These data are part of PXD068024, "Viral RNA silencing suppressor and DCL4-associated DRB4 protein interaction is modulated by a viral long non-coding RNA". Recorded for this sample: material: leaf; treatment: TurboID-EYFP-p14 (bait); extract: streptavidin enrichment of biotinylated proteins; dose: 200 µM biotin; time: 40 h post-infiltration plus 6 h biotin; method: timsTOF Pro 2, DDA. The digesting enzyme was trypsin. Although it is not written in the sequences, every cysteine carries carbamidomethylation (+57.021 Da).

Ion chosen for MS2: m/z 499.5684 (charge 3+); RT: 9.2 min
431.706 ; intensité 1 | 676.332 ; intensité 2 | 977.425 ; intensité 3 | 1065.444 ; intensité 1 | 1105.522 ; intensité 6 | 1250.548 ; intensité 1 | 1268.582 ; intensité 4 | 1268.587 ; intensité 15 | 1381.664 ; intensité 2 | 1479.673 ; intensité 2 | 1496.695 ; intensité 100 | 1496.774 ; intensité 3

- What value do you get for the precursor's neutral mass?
  The expression (m/z − 1.00728) × 3 evaluates to 1495.683 Da.

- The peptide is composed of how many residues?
  12 amino acid residues.

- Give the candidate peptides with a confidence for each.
  DIYKDADEDTRR
Confidence: 99%

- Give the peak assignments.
  y7++ at 431.706, y5 at 676.332, y8 at 977.425, b9 at 1065.444, y9 at 1105.522, y10 at 1268.587, y11 at 1381.664, prec at 1496.695

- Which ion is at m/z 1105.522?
  At m/z 1105.522: y9, corresponding to the last 9 residues (KDADEDTRR), charge 1+.

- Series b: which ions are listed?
  b9.

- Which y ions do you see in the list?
  y5, y7, y8, y9, y10 and y11.

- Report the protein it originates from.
  Protein SGT1 homolog (LOC104217483, A0A1U7VM66, Nicotiana sylvestris), residues 318 to 329; the same sequence is also encoded elsewhere (other genes: 4).